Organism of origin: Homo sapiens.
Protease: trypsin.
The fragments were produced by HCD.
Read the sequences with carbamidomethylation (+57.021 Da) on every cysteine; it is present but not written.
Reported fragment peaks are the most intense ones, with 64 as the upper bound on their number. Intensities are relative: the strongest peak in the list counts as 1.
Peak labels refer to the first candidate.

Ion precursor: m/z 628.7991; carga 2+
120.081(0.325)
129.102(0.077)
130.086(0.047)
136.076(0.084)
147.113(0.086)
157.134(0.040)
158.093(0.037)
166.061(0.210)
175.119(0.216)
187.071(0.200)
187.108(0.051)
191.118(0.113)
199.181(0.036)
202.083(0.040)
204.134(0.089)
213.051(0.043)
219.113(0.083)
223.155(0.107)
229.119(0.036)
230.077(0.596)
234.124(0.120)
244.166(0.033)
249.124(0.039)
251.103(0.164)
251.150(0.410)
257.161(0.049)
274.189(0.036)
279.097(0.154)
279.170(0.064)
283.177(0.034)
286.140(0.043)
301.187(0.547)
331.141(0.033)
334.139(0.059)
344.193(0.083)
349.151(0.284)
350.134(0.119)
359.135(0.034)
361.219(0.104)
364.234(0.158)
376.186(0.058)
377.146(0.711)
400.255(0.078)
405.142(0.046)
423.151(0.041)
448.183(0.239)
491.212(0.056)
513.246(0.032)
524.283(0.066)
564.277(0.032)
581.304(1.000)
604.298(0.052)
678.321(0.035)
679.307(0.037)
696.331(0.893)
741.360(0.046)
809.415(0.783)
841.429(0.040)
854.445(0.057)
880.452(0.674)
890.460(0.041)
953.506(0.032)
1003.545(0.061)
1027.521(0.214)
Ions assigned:
581.304: y5
696.331: y6
809.415: y7
377.146: b3
880.452: y8
230.077: b2
120.081: Imm-F
349.151: a3
448.183: b4
175.119: y1
1027.521: y9
251.103: internal-YS
191.118: internal-FA-CO
361.219: y3
136.076: Imm-Y
344.193: y3-NH3
219.113: internal-FA
524.283: y4
187.108: internal-SV
257.161: y2-NH3
286.140: internal-IDG
423.151: internal-DGYS
202.083: a2
158.093: y1-NH3
679.307: y6-NH3
274.189: y2
229.119: internal-ID
678.321: y6-H2O
359.135: b3-H2O
564.277: y5-NH3
Peptide: (+43.01)-GEFAIDGYSVR
Probability: 99%
Taxon: Homo sapiens | Neutral mass: 1255.584 Da | Order not shown by the fragments: G1-E2